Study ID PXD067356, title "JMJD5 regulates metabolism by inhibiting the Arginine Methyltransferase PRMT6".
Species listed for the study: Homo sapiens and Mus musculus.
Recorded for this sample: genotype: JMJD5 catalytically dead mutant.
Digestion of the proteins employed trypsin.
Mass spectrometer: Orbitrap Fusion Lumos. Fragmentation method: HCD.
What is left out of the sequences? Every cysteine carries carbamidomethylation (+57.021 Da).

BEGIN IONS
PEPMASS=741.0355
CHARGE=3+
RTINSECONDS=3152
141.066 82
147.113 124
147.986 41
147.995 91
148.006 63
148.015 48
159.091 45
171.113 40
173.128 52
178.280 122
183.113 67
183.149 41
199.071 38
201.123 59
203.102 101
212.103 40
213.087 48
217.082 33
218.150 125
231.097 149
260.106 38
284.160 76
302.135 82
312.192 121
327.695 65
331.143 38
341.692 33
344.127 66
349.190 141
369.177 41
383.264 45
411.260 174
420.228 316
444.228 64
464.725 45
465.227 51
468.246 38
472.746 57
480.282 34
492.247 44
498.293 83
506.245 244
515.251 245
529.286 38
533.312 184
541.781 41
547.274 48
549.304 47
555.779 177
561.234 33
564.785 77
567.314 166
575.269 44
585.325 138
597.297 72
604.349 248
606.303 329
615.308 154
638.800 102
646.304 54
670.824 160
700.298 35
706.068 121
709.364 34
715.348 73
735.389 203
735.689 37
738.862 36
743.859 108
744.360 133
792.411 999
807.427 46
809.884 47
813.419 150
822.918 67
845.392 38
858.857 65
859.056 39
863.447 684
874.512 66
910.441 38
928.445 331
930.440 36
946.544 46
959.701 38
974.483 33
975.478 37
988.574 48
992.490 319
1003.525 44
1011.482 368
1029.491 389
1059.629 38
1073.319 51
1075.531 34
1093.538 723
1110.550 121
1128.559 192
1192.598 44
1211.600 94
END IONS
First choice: TPLVSSPMDTVTEAGMAIAMAK
Reliability: 0.55
Alternative assignments: PTLVSSPMDTVTEAGMAIAMAK (0.45)
Peak assignments (best match): {"y1": 147.11, "a2": 171.11, "DT-H2O internal": 199.07, "y2-NH3": 201.12, "TE-CO internal": 203.10, "TE-H2O internal": 213.09, "DT internal": 217.08, "y2": 218.15, "TE internal": 231.10, "AGM internal": 260.11, "TEA internal": 302.14, "b3": 312.19, "AGMA internal": 331.14, "PMD internal": 344.13, "y3": 349.19, "a4": 383.26, "b4": 411.26, "y4": 420.23, "b5-H2O": 480.28, "b5": 498.29, "y5": 533.31, "y11^2": 547.27, "b6-H2O": 567.31, "b6": 585.33, "y6": 604.35, "y7": 735.39, "y8": 792.41, "y16-H2O^2": 809.88, "b8": 813.42, "y9": 863.45, "b9-H2O": 910.44, "b9": 928.45, "y10-H2O": 974.48, "y10": 992.49, "b10-H2O": 1011.48, "b10": 1029.49, "y11-H2O": 1075.53, "y11": 1093.54, "b11-H2O": 1110.55, "b11": 1128.56, "y12": 1192.60, "b12-H2O": 1211.60}